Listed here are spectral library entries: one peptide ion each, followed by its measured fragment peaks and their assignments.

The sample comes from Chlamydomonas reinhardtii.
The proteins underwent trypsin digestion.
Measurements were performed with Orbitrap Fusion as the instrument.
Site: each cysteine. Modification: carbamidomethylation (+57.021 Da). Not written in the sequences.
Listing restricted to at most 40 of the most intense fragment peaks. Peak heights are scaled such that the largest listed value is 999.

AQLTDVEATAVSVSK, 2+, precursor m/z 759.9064
183.08 <257> [b2-NH3]
200.08 <53>
200.10 <999> [b2]
215.14 <44> [int LT]
229.12 <44> [int VE]
234.14 <95> [y2]
313.19 <160> [b3]
387.10 <46>
390.60 <47>
420.24 <209> [y4]
519.31 <68> [y5]
540.27 <53>
590.35 <65> [y6]
691.39 <87> [y7]
762.43 <174> [y8]
891.47 <275> [y9]
990.54 <90> [y10]
1105.56 <247> [y11]
1206.61 <291> [y12]
1319.69 <189> [y13]
Confidence: confident

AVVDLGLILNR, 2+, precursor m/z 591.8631
85.08 <172>
86.10 <477> [immonium L/I]
95.09 <92>
97.07 <754>
97.46 <311>
99.04 <304>
101.06 <336>
101.07 <999>
109.07 <356>
111.08 <131>
113.06 <410>
114.07 <100>
115.08 <157>
117.07 <151>
119.08 <307>
123.04 <191>
123.08 <431>
125.06 <171>
137.10 <145>
139.07 <109>
143.12 <398> [a2]
169.09 <395>
171.11 <664> [b2]
181.08 <144>
183.10 <119>
195.10 <108>
197.08 <96>
213.11 <93>
255.12 <127>
402.25 <133> [y3]
420.27 <101>
515.33 <177> [y4]
685.43 <803> [y6]
798.52 <476> [y7]
913.54 <358> [y8]
1012.61 <149> [y9]
Confidence: confident